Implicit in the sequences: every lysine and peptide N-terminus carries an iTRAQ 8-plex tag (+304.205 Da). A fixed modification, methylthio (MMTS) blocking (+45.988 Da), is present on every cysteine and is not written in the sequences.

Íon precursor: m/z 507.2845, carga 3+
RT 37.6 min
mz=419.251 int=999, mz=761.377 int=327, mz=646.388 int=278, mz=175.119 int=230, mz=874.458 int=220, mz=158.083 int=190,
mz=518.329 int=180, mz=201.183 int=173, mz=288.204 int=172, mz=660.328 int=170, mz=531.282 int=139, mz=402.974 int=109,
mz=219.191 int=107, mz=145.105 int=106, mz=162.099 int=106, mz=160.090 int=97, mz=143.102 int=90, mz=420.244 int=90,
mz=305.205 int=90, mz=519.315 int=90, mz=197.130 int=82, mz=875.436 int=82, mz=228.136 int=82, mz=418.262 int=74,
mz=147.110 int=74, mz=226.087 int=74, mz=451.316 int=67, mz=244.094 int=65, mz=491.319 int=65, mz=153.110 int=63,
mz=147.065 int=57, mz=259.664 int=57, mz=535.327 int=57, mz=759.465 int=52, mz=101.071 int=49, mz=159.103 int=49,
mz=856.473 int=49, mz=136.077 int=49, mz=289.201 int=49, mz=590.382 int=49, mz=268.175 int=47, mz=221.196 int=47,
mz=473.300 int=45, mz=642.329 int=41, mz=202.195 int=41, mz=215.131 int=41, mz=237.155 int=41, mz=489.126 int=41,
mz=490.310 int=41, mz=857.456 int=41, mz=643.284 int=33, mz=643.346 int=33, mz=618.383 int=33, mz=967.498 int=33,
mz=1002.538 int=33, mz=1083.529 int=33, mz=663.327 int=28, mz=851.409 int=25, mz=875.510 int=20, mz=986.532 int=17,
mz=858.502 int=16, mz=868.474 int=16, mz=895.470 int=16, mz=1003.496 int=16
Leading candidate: NVQLTENEIR
Match probability: 0.99
Mods: only the fixed ones
Formula: C57[13C]7H110N19[15N]O22
Calculated mass: 1518.8309 Da
Share of listed intensity explained: 50%
Cleavages seen: 8 of 9
Neutral mass: 1518.832 Da
Residues the ladder does not order: N7-E8
Fragment annotation: 419.251 (b_1) | 761.377 (y_6) | 646.388 (b_3) | 175.119 (y_1) | 874.458 (y_7) | 518.329 (b_2) | 288.204 (y_2) | 660.328 (y_5) | 531.282 (y_4) | 244.094 (internal EN) | 759.465 (b_4) | 101.071 (Q immonium) | 642.329 (y_5-H2O) | 618.383 (a_3) | 1002.538 (y_8)

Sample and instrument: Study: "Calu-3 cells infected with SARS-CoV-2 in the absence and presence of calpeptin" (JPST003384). The biological source of the sample is Homo sapiens. The sample: strain: Calu-3; material: cells. The protease used was trypsin. MS used: TripleTOF 5600.